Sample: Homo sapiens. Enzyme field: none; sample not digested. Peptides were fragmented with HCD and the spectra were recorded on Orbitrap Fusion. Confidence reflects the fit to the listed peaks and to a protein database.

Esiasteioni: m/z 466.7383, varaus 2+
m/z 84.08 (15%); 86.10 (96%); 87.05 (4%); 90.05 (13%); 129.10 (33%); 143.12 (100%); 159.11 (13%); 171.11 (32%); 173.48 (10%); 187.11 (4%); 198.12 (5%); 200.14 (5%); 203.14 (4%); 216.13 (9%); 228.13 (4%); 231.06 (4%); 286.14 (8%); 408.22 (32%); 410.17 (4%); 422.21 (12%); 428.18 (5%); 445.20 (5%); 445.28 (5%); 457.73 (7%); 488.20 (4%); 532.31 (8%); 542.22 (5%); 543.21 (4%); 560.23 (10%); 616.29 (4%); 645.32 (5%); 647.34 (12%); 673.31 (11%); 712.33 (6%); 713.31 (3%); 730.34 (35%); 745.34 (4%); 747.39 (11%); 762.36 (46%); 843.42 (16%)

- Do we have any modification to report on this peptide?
  No reportable modification.

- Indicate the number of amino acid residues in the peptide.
  Number of residues: 9.

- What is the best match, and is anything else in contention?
  GLDDSKNIA (0.99)

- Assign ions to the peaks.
  143.12 → a_2
86.10 → imm L/I
762.36 → y_7
730.34 → b_7
171.11 → b_2
843.42 → b_8
84.08 → imm K-NH3
90.05 → y_1
422.21 → b_8 2+
647.34 → y_6
216.13 → int SK
286.14 → b_3
532.31 → y_5
457.73 → p-H2O 2+
712.33 → b_7-H2O
198.12 → int SK-H2O
445.20 → int DSKN
200.14 → int NI-CO
445.28 → y_4
87.05 → imm N
616.29 → b_6
745.34 → y_7-NH3
231.06 → int DD
228.13 → int NI
488.20 → b_5
203.14 → y_2
713.31 → b_7-NH3

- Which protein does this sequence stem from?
  3'-5' exoribonuclease 1 (ERI1, Q8IV48), residues 295 to 303.

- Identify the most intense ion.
  m/z 143.12 is a_2: the first 2 residues (GL), charge 1+, minus CO.